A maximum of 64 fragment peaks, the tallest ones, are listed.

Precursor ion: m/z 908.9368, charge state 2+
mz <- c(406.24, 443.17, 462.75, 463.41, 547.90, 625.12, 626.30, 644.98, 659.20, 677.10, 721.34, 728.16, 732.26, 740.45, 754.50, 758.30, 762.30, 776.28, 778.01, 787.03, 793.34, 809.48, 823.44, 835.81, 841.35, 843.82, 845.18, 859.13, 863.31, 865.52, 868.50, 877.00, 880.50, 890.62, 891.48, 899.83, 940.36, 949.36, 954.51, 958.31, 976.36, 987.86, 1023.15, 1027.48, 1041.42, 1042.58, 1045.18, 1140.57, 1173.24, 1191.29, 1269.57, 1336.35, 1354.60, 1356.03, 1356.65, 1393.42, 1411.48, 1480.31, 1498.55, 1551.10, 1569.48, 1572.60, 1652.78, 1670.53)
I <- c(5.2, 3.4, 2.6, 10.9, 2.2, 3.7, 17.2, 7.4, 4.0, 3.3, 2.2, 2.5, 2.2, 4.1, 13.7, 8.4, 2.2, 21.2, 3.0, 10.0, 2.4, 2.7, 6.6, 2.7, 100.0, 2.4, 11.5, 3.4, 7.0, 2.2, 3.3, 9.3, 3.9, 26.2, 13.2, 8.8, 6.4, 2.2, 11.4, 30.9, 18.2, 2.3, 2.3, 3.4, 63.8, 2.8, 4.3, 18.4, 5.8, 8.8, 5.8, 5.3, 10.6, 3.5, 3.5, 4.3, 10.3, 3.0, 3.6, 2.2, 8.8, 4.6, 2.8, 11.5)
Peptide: MISESEVSISQYGSATK
Probability correct: 0.99
Modifications: none
Formula: C76H125N19O30S
Share of listed intensity explained: 68%
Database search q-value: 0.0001
Precursor neutral mass: 1815.859 Da
Residues whose order the peaks leave open: M1-I2, S3-E4, A15-K17
Fragment annotation: [(406.24, "y4"), (443.17, "b4-H2O"), (626.30, "y6"), (659.20, "b6-H2O"), (677.10, "b6"), (754.50, "y7"), (758.30, "b7-H2O"), (776.28, "b7"), (787.03, "y15++"), (823.44, "y8-H2O"), (841.35, "y8"), (845.18, "b8-H2O"), (863.31, "b8"), (899.83, "precursor-H2O++"), (954.51, "y9"), (958.31, "b9-H2O"), (976.36, "b9"), (1041.42, "y10"), (1042.58, "y10 M+1"), (1140.57, "y11"), (1269.57, "y12"), (1354.60, "b12"), (1356.65, "y13"), (1411.48, "b13"), (1498.55, "b14"), (1572.60, "y15"), (1652.78, "b16-H2O")]

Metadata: Species listed for the study: Bathymodiolus thermophilus and Bathymodiolus azoricus. Sample conditions: material: gill tissue. Cleavage enzyme: trypsin. Fragment m/z values are accurate only to about 0.5.